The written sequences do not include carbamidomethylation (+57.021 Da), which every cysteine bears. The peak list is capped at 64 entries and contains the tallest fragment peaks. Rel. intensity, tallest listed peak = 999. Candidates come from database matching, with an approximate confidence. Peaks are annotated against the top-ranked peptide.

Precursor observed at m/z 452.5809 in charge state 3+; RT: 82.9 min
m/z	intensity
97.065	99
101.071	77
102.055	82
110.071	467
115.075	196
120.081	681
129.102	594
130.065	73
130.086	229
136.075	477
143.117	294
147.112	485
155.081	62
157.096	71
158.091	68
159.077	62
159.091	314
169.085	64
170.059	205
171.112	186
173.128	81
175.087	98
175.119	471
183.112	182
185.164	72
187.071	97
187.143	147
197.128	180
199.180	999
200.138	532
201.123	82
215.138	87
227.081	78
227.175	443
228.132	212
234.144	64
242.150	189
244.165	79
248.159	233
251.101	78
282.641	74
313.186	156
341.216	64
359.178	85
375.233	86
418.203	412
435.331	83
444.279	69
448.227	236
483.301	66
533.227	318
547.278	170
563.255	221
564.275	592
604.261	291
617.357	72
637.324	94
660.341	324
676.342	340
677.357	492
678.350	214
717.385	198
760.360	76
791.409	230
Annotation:
- 175.119: y1
- 418.203: y4
- 533.227: y5
- 143.117: a2
- 604.261: y6
- 171.112: b2
- 102.055: E immonium
- 101.071: Q immonium
- 760.360: y8
- 158.091: y1-NH3
- 483.301: b5
Sequences that fit:
#1 VALQALGVADGGER [0.99]
PTMs: none
Cleavages seen: 7 of 13
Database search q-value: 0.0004
From protein: Phosphatidylinositol 3-kinase regulatory subunit beta (Pik3r2, O08908)
Residues whose order the peaks leave open: V1-A2, L3-A5, G7-V8, G11-E13

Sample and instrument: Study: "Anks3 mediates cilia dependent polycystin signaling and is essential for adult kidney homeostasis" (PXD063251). In terms of species, the sample is from Mus musculus. Sample details: strain: Pkd1 flox/flox; Pax8rtTA; TetOCre; material: primary kidney cell culture; extract: anti-Anks3 immunoprecipitate, 75 kDa gel band. Protein digestion was performed with trypsin. Instrument for these spectra: Q Exactive Plus.